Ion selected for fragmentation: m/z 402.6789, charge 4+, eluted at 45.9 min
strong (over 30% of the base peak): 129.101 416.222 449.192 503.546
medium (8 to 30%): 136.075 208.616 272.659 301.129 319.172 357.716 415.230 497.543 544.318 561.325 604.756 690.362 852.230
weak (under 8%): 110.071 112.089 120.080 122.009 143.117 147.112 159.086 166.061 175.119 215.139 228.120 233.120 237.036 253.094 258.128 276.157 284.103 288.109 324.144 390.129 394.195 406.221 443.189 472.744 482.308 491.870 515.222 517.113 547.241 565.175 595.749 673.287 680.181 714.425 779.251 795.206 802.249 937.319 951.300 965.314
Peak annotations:
Imm-H: 110.071
Imm-Y: 136.075
y_1: 175.119
y_4^2: 208.616
HD internal: 253.094
YH internal: 301.129
y_3: 319.172
y_7^2: 357.716
b_6^2: 390.129
y_8-18^2: 406.221
y_8^2: 415.230
y_4: 416.222
y_12^3: 449.192
y_9^2: 472.744
y_13^3: 503.546
b_4: 515.222
HDC[+45.9877]D internal: 517.113
y_5: 544.318
y_10^2: 547.241
y_11-18^2: 595.749
y_11^2: 604.756
y_12^2: 673.287
y_7: 714.425
b_6: 779.251
b_8: 951.300
Call: VYHDC[+45.9877]DDGIKPGSR
Reliability: secure, 99%
Modifications: methylthio (MMTS) blocking on C5
Calculated monoisotopic mass: 1606.6868 Da
Precursor mass error: -0.2 ppm
Intensity explained: 66%
Backbone bonds with an ion: 12 of 13

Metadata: Sample source (organism): Heligmosomoides polygyrus bakeri. The study compares the excretory-secretory proteins of Heligmosomoides polygyrus bakeri fourth-stage larvae, males and females, that developed in mice with dextran sulphate sodium-induced colitis or in untreated control mice. Larvae were collected six days after infection, cultured by sex, and their secreted proteins identified by LC-MS/MS. Recorded for this sample: material: excretory-secretory products; time: L4 stage (6 days post infection). Proteins were digested with trypsin. The mass spectrometer was LTQ Orbitrap Elite.